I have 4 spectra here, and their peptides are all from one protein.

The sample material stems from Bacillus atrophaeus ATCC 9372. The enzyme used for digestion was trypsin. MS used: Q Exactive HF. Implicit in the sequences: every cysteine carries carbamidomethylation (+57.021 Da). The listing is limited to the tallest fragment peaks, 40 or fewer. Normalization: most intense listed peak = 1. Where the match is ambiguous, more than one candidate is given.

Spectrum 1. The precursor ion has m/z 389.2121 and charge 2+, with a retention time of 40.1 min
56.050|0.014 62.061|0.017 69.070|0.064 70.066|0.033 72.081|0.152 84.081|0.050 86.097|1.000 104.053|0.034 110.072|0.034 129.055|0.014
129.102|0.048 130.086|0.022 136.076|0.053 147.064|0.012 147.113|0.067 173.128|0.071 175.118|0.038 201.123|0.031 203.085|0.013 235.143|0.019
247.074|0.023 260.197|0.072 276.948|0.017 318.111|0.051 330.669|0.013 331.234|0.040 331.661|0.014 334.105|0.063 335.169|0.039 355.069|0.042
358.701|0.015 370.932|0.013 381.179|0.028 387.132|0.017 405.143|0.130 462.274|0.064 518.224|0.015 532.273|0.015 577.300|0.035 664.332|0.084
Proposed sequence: ISDMAIK
Estimated confidence: confident
Fragment assignments:
ion	m/z
y1	147.113
y2	260.197
y3	331.234
y4	462.274
y5	577.300
y6	664.332
b2	201.123
b5	518.224
y1-H2O	129.102
y1-NH3	130.086
a2	173.128
MA internal	203.085
DM internal	247.074
DMA internal	318.111
SDM internal	334.105
SDMA internal	405.143
imm. K-NH3	84.081
imm. L/I	86.097
imm. M	104.053

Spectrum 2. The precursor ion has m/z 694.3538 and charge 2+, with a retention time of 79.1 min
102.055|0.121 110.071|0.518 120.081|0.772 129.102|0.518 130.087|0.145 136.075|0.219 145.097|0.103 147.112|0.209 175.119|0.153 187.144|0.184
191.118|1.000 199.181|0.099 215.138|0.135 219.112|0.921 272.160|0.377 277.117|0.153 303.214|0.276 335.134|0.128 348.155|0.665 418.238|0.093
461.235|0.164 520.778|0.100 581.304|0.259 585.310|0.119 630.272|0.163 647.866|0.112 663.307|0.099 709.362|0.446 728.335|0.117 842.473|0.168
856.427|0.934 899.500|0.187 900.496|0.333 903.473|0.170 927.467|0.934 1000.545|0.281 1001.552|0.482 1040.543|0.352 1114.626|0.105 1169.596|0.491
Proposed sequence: AFELAFQYDRK
Estimated confidence: confident
Fragment assignments:
ion	m/z
y1	147.112
y2	303.214
y3	418.238
y4	581.304
y5	709.362
y6	856.427
y7	927.467
y8	1040.543
y8 2+	520.778
y9	1169.596
y9 2+	585.310
b2	219.112
b3	348.155
b4	461.235
y1-H2O	129.102
y1-NH3	130.087
a2	191.118
FE internal	277.117
imm. E	102.055
imm. F	120.081
imm. Y	136.075

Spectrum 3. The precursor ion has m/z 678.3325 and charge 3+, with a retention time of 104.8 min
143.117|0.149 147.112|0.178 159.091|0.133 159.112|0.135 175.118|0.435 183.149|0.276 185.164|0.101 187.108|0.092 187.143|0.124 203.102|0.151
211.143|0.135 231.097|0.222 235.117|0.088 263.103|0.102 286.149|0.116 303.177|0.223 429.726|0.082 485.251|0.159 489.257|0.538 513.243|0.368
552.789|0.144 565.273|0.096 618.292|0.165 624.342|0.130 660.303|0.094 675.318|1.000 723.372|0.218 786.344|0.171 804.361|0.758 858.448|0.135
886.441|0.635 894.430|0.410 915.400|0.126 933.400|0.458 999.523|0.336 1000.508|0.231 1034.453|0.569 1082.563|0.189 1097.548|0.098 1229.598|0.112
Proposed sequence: FDIHPIYITEEGEWQR
Estimated confidence: confident
Fragment assignments:
ion	m/z
y1	175.118
y2	303.177
y3	489.257
y4	618.292
y5	675.318
y6	804.361
y7	933.400
y8	1034.453
b2	263.103
b4	513.243
b6	723.372
b7	886.441
b8	999.523
y2-NH3	286.149
y6-H2O	786.344
y7-H2O	915.400
b9-H2O	1082.563
a4	485.251
a7	858.448
PI-CO internal	183.149
TE-CO internal	203.102
PI internal	211.143
TE internal	231.097
HP internal	235.117
imm. W	159.091

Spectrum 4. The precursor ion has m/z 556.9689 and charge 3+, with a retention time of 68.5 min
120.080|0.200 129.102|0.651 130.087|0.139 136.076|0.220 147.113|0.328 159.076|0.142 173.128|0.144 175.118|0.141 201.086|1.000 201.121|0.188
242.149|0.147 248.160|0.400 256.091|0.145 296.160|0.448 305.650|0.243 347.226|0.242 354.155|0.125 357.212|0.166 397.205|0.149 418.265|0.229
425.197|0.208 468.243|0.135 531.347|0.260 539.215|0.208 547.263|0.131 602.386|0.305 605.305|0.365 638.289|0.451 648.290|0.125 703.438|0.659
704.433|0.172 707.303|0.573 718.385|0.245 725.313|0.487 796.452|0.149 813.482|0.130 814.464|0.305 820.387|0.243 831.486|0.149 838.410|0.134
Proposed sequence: SAEHNVSLQTALAVTK
Estimated confidence: confident
Fragment assignments:
ion	m/z
y1	147.113
y2	248.160
y3	347.226
y4	418.265
y5	531.347
y6	602.386
y7	703.438
y8	831.486
b2	159.076
b5	539.215
b6	638.289
b7	725.313
b8	838.410
y1-H2O	129.102
y1-NH3	130.087
y4-NH3 2+	201.121
y8-H2O	813.482
y8-NH3	814.464
b7-H2O	707.303
b7-H2O 2+	354.155
b8-H2O	820.387
AE internal	201.086
LQ internal	242.149
TALA internal	357.212

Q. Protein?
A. D-alanine--D-alanine ligase (ddl, A0ABM5M4P5).

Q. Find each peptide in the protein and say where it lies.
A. SAEHNVSLQTALAVTK (13-28), FDIHPIYITEEGEWQR (35-50), AFELAFQYDRK (205-215), ISDMAIK (279-285).

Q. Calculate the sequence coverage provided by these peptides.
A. They account for 50 of the protein's 361 residues (14%).